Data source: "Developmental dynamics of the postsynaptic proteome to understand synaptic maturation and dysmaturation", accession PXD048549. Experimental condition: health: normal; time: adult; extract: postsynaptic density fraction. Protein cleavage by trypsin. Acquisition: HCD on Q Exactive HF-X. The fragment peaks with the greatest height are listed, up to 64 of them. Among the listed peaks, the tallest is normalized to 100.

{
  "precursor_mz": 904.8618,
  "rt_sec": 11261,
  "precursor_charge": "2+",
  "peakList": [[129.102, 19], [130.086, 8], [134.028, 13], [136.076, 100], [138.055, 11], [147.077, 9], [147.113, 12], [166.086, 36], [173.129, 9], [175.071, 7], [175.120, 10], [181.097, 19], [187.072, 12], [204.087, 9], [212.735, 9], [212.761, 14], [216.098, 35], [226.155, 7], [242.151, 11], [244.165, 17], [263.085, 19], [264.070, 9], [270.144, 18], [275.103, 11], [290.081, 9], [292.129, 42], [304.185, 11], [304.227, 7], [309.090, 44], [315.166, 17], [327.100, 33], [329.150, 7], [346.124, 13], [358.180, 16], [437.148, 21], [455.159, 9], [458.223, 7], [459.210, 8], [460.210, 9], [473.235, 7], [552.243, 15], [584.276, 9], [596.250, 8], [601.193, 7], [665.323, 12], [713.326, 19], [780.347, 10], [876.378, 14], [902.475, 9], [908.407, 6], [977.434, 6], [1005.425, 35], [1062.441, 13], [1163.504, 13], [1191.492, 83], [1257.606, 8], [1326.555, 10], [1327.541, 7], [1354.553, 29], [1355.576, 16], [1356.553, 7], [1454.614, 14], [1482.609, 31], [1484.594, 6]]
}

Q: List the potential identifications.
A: SGGRPEEYEGEYQC[Carboxymethyl]F
Estimated probability: 0.99

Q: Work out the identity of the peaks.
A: Imm-Y (136.076), b11 (1191.492), y2-H2O (309.090), internal YQ (292.129), y1 (166.086), b9 (1005.425), y2 (327.100), b13 (1482.609), b12 (1354.553), y3-H2O (437.148), b7 (713.326), b4 (358.180), a13 (1454.614), b8 (876.378), b10 (1062.441), internal EG (187.072), a12 (1326.555), internal QC[Carboxymethyl] (290.081), b6 (584.276), y3 (455.159), b11 2+ (596.250), y4-NH3 (601.193), a9 (977.434)

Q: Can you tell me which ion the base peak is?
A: m/z: 136.076 | Ion: Imm-Y | Description: the immonium ion of tyrosine